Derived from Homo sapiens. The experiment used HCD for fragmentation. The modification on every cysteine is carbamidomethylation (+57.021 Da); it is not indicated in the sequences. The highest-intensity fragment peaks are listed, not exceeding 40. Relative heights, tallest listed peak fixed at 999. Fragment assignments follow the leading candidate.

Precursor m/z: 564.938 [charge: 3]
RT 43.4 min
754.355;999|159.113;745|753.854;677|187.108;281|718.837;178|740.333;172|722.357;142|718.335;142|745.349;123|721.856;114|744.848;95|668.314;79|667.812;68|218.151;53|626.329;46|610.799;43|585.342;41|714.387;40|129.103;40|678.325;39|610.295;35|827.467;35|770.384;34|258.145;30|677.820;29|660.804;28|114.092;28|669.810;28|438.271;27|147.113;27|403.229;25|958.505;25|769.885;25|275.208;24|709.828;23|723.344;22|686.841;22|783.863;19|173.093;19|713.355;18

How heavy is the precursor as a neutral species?
A neutral mass of 1691.792 Da follows from (m/z − 1.00728) × 3.

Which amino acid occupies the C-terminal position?
That is lysine (K).

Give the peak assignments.
m/z 754.355: y(12)++ isotope
m/z 159.113: a(2)
m/z 753.854: y(12)++
m/z 187.108: b(2)
m/z 718.837: y(11)++ isotope
m/z 722.357: y(12)-CH4SO++ isotope
m/z 718.335: y(11)++
m/z 745.349: y(12)-NH3++
m/z 721.856: y(12)-CH4SO++
m/z 744.848: y(12)-H2O++
m/z 668.314: y(10)++ isotope
m/z 667.812: y(10)++
m/z 610.799: y(9)++ isotope
m/z 585.342: y(4)
m/z 714.387: y(5)
m/z 129.103: y(1)-H2O
m/z 610.295: y(9)++
m/z 827.467: y(6)
m/z 258.145: b(3)
m/z 438.271: y(3)
m/z 147.113: y(1)
m/z 958.505: y(7)
m/z 275.208: y(2)
m/z 709.828: y(11)-NH3++
m/z 173.093: internal AT

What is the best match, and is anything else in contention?
SVATDNM(ox)MLEFYKK - 0.90 / SVATDNMM(ox)LEFYKK - 0.05

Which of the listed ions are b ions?
b2 and b3.

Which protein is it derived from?
Rho GTPase-activating protein 44 (ARHGAP44, Q17R89), residues 493 to 506.

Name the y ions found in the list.
y1, y2, y3, y4, y5, y6, y7, y9, y10, y11 and y12.

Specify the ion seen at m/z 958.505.
The ion y(7) accounts for m/z 958.505: the last 7 residues (MLEFYKK), charge 1+.